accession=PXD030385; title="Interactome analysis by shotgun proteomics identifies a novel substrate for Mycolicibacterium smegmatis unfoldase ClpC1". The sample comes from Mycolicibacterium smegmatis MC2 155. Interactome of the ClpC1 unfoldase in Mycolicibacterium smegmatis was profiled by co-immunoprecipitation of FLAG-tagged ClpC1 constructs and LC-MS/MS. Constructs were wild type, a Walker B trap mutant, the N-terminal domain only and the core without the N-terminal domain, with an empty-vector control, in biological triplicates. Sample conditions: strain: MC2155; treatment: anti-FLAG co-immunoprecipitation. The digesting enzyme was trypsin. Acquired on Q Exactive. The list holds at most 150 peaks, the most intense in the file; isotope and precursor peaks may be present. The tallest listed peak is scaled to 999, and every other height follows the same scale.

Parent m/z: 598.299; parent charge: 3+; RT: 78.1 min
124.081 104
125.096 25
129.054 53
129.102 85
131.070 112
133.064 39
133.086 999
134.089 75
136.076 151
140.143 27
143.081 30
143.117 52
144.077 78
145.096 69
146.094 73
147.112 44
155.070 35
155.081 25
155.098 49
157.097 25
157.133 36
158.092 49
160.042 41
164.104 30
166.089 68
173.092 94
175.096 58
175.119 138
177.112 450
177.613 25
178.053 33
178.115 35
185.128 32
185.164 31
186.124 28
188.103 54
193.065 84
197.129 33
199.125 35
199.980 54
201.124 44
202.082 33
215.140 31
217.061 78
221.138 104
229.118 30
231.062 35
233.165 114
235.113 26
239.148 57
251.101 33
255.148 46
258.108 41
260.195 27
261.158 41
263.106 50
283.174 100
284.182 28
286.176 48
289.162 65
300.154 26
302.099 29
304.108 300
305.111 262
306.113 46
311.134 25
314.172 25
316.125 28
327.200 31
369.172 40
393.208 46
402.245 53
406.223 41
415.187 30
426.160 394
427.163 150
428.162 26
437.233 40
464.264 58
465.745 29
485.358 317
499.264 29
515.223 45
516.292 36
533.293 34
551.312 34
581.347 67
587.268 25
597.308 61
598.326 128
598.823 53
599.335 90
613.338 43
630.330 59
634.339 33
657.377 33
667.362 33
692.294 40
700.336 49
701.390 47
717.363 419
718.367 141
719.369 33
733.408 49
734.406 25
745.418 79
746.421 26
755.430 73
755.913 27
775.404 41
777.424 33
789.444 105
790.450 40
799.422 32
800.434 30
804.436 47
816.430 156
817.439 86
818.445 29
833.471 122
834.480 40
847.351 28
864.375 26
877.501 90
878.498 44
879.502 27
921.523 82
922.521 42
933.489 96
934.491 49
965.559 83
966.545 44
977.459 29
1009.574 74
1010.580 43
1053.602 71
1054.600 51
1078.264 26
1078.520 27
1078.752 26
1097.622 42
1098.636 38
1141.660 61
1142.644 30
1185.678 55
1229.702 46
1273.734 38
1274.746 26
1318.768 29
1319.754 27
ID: TALADDYNLVSNNIGGR
Probability: 99%
Modifications: none; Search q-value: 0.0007; Protein match: 3-oxoacyl-acyl-carrier protein reductase FabG4 (fabG4, I7G1P3); Measured neutral mass: 1791.875 Da; Residues the ladder does not order: T1-A2, A4-D6, Y7-N8
Peak labels: y7 at 717.363 | y8 at 816.430 | imm Y at 136.076 | y7 13C at 718.367 | y1 at 175.119 | b2 at 173.092 | y8 13C at 817.439 | a2 at 145.096 | y3 at 289.162 | y6 at 630.330 | y4 at 402.245 | y1-NH3 at 158.092 | y7-NH3 at 700.336 | b3 at 286.176 | y5 at 516.292 | y7 13C2 at 719.369 | y5-NH3 at 499.264 | y8 13C2 at 818.445 | b9 at 977.459 | b8-NH3 at 847.351 | b8 at 864.375 | b2-H2O at 155.081 | b6 at 587.268